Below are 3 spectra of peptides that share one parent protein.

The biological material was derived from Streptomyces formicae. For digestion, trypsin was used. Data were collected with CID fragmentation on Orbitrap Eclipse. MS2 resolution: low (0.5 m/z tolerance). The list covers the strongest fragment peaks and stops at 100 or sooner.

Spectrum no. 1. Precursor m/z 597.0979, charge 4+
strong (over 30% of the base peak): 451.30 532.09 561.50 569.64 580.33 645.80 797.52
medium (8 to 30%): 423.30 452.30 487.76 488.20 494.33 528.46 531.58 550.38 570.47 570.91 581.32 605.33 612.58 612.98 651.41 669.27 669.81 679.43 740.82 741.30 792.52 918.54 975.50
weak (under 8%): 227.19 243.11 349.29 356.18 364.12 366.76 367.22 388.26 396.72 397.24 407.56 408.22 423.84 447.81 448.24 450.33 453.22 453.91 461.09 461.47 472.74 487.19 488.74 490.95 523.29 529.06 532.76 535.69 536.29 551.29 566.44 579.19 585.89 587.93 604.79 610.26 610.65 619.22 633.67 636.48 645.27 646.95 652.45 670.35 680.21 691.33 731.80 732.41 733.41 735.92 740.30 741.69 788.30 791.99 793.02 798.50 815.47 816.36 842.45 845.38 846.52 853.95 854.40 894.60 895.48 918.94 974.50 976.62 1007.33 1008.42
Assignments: 451.30 y1 +K[TMTpro]; 550.38 y2 +V; 679.43 y3 +E; 792.52 y4 +L; 740.82 b8(2+); 797.52 b9(2+) +I; 918.54 b11(2+) +LE; 452.30 y1+i; 551.29 y2+i
Likeliest peptide: [TMTpro]-DPSDDK[TMTpro]DVILEVK[TMTpro]
P(correct): 99%
Not ruled out: nothing close

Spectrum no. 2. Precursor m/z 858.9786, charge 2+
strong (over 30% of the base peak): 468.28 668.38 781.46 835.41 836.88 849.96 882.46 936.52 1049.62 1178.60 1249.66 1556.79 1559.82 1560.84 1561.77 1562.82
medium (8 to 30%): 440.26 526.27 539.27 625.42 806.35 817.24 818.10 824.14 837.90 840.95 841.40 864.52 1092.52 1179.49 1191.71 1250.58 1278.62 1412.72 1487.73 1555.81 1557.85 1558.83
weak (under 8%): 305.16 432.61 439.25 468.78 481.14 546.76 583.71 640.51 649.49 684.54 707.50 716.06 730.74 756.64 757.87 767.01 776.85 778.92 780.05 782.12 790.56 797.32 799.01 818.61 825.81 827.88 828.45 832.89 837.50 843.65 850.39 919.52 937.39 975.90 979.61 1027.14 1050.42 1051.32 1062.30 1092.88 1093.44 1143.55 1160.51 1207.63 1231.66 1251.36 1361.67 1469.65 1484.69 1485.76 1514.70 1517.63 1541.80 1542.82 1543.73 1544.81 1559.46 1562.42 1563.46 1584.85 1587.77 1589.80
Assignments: 439.25 y3 +TYR; 526.27 y4 +S; 625.42 y5 +V; 835.41 y7 +PI; 936.52 y8 +T; 468.78 y8(2+); 1049.62 y9 +L; 1178.60 y10 +E; 1249.66 y11 +A; 468.28 b1 +[TMTpro]-Y; 539.27 b2 +A; 668.38 b3 +E; 781.46 b4 +L; 882.46 b5 +T; 979.61 b6 +P; 1092.52 b7 +I; 1191.71 b8 +V; 1278.62 b9 +S; 1542.82 b11 +TY; 919.52 y8-NH3; 1231.66 y11-H2O; 864.52 b5-H2O; 1361.67 b10-H2O; 440.26 a1; 849.96 precursor-H2O(2+); 937.39 y8+i; 1179.49 y10+i; 1250.58 y11+i; 1543.73 b11+i
Likeliest peptide: [TMTpro]-YAELTPIVSTYR
P(correct): 99%
Not ruled out: nothing close

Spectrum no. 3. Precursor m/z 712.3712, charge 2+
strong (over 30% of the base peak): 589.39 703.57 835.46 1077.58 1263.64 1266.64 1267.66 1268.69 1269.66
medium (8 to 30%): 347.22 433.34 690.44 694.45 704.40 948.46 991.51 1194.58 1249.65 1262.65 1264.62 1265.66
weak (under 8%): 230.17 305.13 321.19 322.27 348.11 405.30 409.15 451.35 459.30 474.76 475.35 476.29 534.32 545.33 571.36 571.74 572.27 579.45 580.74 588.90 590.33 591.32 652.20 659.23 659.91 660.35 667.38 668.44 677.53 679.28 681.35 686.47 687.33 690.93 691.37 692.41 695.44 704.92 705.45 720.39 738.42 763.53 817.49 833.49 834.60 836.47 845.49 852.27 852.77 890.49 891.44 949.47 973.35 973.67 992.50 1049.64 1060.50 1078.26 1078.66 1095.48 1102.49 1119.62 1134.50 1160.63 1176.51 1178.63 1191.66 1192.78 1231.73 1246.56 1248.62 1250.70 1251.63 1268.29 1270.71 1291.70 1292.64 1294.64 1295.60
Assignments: 347.22 y3 +TAR; 476.29 y4 +E; 589.39 y5 +I; 704.40 y6 +D; 890.49 y8 +GE; 991.51 y9 +T; 433.34 b1 +[TMTpro]-Q; 534.32 b2 +T; 720.39 b4 +GE; 835.46 b5 +D; 948.46 b6 +I; 1077.58 b7 +E; 1178.63 b8 +T; 1249.65 b9 +A; 572.27 y5-NH3; 686.47 y6-H2O; 817.49 b5-H2O; 1160.63 b8-H2O; 1231.73 b9-H2O; 405.30 a1; 703.57 precursor-H2O(2+); 590.33 y5+i; 836.47 b5+i; 891.44 y8+i; 949.47 b6+i; 992.50 y9+i; 1250.70 b9+i
Likeliest peptide: [TMTpro]-QTGEDIETAR
P(correct): 99%
Not ruled out: nothing close

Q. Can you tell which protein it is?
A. Peptide chain release factor 1 (prfA, A0A291QG51).

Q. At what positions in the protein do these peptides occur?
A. YAELTPIVSTYR (38-49), QTGEDIETAR (53-62), DPSDDKDVILEVK (97-109).

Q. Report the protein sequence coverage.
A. Together they cover 35 out of 358 residues (10%).